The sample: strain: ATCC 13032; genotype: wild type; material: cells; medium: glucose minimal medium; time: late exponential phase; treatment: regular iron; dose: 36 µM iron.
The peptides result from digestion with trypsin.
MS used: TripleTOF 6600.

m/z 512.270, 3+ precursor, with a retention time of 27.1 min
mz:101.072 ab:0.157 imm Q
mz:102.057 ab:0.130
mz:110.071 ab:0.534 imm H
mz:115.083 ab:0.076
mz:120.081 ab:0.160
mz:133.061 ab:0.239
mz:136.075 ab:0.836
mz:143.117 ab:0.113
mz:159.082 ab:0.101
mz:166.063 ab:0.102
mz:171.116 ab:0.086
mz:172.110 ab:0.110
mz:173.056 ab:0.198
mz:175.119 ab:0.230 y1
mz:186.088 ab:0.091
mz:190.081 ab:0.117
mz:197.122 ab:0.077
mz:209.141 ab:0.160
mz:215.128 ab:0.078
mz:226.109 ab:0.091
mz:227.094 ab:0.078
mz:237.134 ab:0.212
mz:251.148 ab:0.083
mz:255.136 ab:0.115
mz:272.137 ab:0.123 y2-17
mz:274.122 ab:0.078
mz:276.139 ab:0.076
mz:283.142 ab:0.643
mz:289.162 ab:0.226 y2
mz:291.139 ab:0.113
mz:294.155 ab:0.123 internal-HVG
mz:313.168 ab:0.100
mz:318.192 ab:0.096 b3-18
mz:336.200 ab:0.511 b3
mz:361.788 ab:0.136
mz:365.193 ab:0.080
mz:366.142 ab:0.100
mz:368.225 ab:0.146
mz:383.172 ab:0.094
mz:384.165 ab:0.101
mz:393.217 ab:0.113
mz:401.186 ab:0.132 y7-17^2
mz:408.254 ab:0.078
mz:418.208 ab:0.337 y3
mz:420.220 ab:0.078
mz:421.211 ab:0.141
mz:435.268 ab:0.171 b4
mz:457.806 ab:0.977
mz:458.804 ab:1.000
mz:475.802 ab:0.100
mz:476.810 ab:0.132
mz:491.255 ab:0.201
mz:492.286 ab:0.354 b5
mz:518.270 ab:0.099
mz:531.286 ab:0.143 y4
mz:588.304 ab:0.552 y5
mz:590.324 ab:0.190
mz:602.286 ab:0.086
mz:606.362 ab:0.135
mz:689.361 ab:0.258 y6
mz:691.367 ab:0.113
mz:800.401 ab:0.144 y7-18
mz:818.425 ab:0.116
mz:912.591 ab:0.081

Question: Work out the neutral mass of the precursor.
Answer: Neutral mass = 3 × (m/z − 1.00728) = 1533.788 Da.

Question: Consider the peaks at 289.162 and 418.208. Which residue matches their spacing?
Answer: Measured gap 129.046 versus residue mass 129.043: a match to glutamate (E).

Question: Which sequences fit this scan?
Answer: VVHVGPQETGIENR [99%]
Further peaks fit a co-eluting peptide: IHTTFNQTVASTGR/3 at m/z 511.60, with b2 251.148, y4 420.220, y5 491.255, y6 590.324, y7 691.367